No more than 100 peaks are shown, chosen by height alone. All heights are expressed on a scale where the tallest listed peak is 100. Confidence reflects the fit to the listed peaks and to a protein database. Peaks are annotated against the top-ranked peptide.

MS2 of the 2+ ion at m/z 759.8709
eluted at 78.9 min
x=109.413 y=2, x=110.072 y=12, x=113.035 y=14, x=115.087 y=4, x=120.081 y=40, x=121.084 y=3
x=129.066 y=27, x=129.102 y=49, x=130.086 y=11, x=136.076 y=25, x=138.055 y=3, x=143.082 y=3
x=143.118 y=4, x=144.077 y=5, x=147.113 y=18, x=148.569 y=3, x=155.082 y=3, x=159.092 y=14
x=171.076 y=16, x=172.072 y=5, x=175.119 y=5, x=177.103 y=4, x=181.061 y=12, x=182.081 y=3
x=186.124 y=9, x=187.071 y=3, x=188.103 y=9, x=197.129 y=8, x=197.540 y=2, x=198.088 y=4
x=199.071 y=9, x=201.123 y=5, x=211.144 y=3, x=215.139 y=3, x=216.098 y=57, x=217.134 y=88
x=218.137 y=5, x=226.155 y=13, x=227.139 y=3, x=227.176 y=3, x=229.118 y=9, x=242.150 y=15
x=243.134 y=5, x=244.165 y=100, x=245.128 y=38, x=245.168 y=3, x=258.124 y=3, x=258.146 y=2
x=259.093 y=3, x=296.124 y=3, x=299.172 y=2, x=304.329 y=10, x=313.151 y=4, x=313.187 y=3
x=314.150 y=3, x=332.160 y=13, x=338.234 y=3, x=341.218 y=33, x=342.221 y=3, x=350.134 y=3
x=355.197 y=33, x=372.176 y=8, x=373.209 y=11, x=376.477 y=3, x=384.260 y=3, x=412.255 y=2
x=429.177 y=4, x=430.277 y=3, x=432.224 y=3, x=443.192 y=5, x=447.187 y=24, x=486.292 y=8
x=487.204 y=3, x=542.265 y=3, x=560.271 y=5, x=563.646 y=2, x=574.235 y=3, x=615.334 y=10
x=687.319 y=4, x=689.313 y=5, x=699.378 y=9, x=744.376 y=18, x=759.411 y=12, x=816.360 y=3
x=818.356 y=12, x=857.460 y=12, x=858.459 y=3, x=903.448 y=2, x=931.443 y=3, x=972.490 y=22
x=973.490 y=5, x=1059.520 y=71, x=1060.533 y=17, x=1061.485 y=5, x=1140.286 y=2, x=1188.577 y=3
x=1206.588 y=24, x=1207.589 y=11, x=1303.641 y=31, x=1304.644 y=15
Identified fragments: {"120.081": "immonium F", "121.084": "immonium F+i", "129.102": "y1-18", "130.086": "y1-17", "147.113": "y1", "188.103": "a2", "198.088": "b2-18", "199.071": "b2-17", "201.123": "internal DI-28", "215.139": "internal IE-28", "216.098": "b2", "217.134": "internal PF-28", "218.137": "internal PF-28+i", "226.155": "y2-18", "227.139": "y2-17", "229.118": "internal DI", "243.134": "internal IE", "244.165": "y2", "245.128": "internal PF", "245.168": "y2+i", "259.093": "internal EE", "296.124": "b3-17", "313.151": "b3", "314.150": "internal PFS-18", "332.160": "internal PFS", "350.134": "internal FSD", "355.197": "y3-18", "372.176": "internal IEE", "373.209": "y3", "443.192": "b4-17", "447.187": "internal PFSD", "486.292": "y4", "487.204": "internal DIEE", "560.271": "internal PFSDI", "615.334": "y5", "689.313": "internal PFSDIE", "744.376": "y6", "857.460": "y7", "858.459": "y7+i", "972.490": "y8", "973.490": "y8+i", "1059.520": "y9", "1060.533": "y9+i", "1188.577": "y10-18", "1206.588": "y10", "1207.589": "y10+i", "1303.641": "y11", "1304.644": "y11+i"}
Leading candidate: TNPFSDIEEIEPK
Certainty: 0.99
Other contenders: none
Formula: C67H103N15O25
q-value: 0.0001
Precursor neutral mass: 1517.727 Da
Order taken from the database: T1-N2

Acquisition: Proteins were cut into peptides with trypsin. Note that the instrument was Q Exactive.